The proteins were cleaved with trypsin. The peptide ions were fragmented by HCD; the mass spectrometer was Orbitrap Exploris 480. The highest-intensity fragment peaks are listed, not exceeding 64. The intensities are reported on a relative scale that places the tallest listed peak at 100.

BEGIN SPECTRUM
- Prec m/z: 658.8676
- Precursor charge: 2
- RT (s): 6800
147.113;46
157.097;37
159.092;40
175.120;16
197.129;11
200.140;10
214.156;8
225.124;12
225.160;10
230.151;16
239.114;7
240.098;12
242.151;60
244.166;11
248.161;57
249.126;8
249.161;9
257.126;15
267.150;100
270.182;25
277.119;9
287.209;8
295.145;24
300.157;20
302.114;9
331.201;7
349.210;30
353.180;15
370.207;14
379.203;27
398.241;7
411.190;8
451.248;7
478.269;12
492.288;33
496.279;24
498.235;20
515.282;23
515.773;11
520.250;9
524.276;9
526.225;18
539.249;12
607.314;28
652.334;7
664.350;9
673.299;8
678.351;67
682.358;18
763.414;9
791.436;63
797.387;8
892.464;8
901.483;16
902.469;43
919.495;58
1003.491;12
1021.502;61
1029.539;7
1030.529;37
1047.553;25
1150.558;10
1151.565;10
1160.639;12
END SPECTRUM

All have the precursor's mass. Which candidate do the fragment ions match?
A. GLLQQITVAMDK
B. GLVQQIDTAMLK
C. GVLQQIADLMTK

C fits best. Matched fragment ions of the b and y series: 1 for A, 8 for B and 14 for C.

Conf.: 99%
Peak labels: y6 678.351, y7 791.436, int. LQ 242.151, y8 919.495, y2 248.161, y1 147.113, y8-NH3 902.469, b2 157.097, y9-NH3 1030.529, y4 492.288, y5 607.314, y3 379.203, y9 1047.553, b3 270.182, int. IAD 300.157, y8-H2O 901.483, y2-H2O 230.151, int. QQ 257.126, int. LQQ 370.207, y10 1160.639, y9 2+ 524.276, int. LQ-CO 214.156, y9-H2O 1029.539, y8-H2O 2+ 451.248, b4 398.241